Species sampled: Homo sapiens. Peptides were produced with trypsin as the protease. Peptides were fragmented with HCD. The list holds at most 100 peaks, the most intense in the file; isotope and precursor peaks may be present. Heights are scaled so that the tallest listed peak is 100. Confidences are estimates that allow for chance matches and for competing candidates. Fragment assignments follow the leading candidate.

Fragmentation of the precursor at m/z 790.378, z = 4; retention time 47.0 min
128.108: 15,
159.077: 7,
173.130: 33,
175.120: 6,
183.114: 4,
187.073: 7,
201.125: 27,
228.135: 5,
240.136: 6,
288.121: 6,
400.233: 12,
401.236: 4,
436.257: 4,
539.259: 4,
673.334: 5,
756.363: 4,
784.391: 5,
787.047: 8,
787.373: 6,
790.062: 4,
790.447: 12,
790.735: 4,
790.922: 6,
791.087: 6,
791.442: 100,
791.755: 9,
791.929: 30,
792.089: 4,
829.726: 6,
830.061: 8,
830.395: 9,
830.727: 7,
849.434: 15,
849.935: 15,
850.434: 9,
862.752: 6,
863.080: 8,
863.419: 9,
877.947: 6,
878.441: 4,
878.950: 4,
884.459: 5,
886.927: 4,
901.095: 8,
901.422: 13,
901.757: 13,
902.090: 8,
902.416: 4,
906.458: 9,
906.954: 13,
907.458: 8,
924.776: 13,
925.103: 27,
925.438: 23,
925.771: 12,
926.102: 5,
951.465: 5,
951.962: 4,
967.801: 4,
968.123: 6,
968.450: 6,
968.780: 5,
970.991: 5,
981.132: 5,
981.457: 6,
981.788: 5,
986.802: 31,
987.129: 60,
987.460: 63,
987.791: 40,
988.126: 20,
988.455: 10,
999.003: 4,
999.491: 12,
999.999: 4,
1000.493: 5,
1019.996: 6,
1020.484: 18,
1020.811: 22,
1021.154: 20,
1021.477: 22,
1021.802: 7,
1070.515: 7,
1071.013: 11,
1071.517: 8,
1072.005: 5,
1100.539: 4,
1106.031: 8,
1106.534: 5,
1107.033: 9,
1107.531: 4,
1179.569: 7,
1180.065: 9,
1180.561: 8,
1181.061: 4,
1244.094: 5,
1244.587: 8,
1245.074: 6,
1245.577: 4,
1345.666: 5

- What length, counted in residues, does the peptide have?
  29 residues.

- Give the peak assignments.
  TG internal (159.08), a2 (173.13), y1 (175.12), b2-H2O (183.11), GE internal (187.07), b2 (201.13), b3-H2O (240.14), TGE internal (288.12), y11++ (673.33), y6 (756.36), y22+++ (829.73), y22+++ M+1 (830.06), y22+++ M+2 (830.40), y22+++ M+3 (830.73), y23+++ (862.75), y23+++ M+1 (863.08), y23+++ M+2 (863.42), y16-H2O++ (877.95), y16-H2O++ M+1 (878.44), y16-H2O++ M+2 (878.95), y7 (884.46), y16++ (886.93), y24+++ (901.10), y25+++ (924.78), y25+++ M+1 (925.10), y25+++ M+2 (925.44), y25+++ M+3 (925.77), y17++ (951.47), y17++ M+1 (951.96), y26+++ (967.80), y27+++ (986.80), y27+++ M+1 (987.13), y27+++ M+2 (987.46), y27+++ M+3 (987.79), y8 (999.49), y8 M+1 (1000.49), y18++ (1020.00), y28+++ (1020.48), y28+++ M+1 (1020.81), y28+++ M+2 (1021.15), y19++ (1070.52), y19++ M+1 (1071.01), y19++ M+2 (1071.52), y20++ (1106.03), y20++ M+1 (1106.53), y20++ M+2 (1107.03), y20++ M+3 (1107.53), y21++ (1179.57), y21++ M+1 (1180.07), y21++ M+2 (1180.56), y21++ M+3 (1181.06), y22++ (1244.09), y22++ M+1 (1244.59), y11 (1345.67)

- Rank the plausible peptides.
  VTGEADVEFATHEDAVAAMSKDKANMQHR
Estimated probability: 95%